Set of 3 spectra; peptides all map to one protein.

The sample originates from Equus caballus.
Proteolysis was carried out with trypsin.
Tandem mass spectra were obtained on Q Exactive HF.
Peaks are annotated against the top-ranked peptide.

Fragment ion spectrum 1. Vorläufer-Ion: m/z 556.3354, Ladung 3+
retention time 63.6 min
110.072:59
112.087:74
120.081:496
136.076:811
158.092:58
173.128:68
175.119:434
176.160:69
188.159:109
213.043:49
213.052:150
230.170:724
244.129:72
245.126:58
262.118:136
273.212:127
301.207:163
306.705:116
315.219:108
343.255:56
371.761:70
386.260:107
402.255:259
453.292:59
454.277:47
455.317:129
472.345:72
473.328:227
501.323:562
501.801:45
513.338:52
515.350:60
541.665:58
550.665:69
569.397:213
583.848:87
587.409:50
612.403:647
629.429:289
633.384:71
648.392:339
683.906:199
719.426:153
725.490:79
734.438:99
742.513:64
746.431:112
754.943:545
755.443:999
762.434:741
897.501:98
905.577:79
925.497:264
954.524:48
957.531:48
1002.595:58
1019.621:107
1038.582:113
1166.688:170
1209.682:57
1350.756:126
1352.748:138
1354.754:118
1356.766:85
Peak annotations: imm. Y (136.076) | b5 (762.434) | cleaved tag (230.170) | y3-NH3 (612.403) | b3 (501.323) | imm. F (120.081) | y1 (175.119) | b4 (648.392) | y3 (629.429) | b6 (925.497) | b2 (402.255) | a3 (473.328) | y9++ (683.906) | y7 (1166.688) | b1 (301.207) | internal-FN (262.118) | internal-PK(+229.16) (455.317) | a1 (273.212) | y3-NH3++ (306.705) | b7 (1038.582) | y3++ (315.219) | y6 (1019.621) | a5 (734.438) | a6 (897.501) | y7++ (583.848) | y5 (905.577) | y4-NH3 (725.490) | imm. R-NH3 (112.087) | y8++ (633.384) | y4++ (371.761) | precursor-NH3+++ (550.665) | y4 (742.513) | y2-NH3 (515.350) | y5++ (453.292) | y1-NH3 (158.092) | y6-NH3 (1002.595) | y6-NH3++ (501.801)
Best match: (+229.16)-ATVFNYLPK(+229.16)R
Conf.: 99%
Alternative assignments: n/a

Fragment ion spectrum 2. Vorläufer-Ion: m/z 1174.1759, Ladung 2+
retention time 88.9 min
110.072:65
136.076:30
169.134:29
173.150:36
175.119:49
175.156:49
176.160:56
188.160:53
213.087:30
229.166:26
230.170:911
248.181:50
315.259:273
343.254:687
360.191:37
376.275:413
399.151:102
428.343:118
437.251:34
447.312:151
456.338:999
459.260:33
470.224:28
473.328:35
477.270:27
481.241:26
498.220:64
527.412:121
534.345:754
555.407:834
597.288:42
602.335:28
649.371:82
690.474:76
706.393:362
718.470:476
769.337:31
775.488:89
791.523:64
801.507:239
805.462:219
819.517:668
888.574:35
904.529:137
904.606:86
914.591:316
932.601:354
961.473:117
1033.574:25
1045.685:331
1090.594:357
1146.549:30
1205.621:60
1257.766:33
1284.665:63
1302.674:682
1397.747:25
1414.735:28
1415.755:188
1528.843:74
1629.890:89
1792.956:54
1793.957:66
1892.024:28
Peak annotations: b2 (456.338) | cleaved tag (230.170) | b3 (555.407) | y3 (534.345) | b1 (343.254) | y11 (1302.674) | b5 (819.517) | b4 (718.470) | y1 (376.275) | y5 (706.393) | y9 (1090.594) | b6 (932.601) | b7 (1045.685) | b6-H2O (914.591) | a1 (315.259) | b5-H2O (801.507) | y6 (805.462) | y12 (1415.755) | y2 (447.312) | y7 (904.529) | a3 (527.412) | a2 (428.343) | internal-PDGE (399.151) | y14 (1629.890) | a6 (904.606) | y4 (649.371) | a4 (690.474) | y13 (1528.843) | y15 isotope (1793.957) | internal-PDGEV (498.220) | a5 (791.523) | y11-H2O (1284.665) | y10 (1205.621) | y15 (1792.956) | internal-PDGEVV (597.288) | b9 (1257.766) | imm. Y (136.076) | internal-PD (213.087) | y16 (1892.024) | internal-LVYT (477.270) | y8 (1033.574) | y12-H2O (1397.747)
Best match: (+229.16)-LLVYTILPDGEVVGDSAK(+229.16)
Conf.: 99%
Alternative assignments: n/a

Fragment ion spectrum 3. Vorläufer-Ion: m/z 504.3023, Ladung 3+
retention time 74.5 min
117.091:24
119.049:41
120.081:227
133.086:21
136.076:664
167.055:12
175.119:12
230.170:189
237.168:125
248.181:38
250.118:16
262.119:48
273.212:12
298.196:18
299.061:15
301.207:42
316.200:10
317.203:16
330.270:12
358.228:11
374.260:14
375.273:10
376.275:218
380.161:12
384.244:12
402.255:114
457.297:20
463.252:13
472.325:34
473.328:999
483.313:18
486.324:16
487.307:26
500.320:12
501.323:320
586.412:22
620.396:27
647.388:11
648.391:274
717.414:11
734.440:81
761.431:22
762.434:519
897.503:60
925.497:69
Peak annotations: y2 (473.328) | imm. Y (136.076) | b5 (762.434) | b3 (501.323) | b4 (648.391) | imm. F (120.081) | y1 (376.275) | cleaved tag (230.170) | y2++ (237.168) | b2 (402.255) | a5 (734.440) | b6 (925.497) | a6 (897.503) | internal-FN (262.119) | b1 (301.207) | a4 (620.396) | y3 (586.412) | b3-H2O (483.313) | a2 (374.260) | b2-H2O (384.244) | a1 (273.212)
Best match: (+229.16)-ATVFNYLPK(+229.16)
Conf.: 99%
Alternative assignments: n/a

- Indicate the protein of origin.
  Alpha-2-macroglobulin (A2M, F6RI47).

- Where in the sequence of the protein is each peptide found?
  LLVYTILPDGEVVGDSAK (540-557), ATVFNYLPK (815-823), ATVFNYLPKR (815-824).

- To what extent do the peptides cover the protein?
  28 of 1476 residues covered (2%).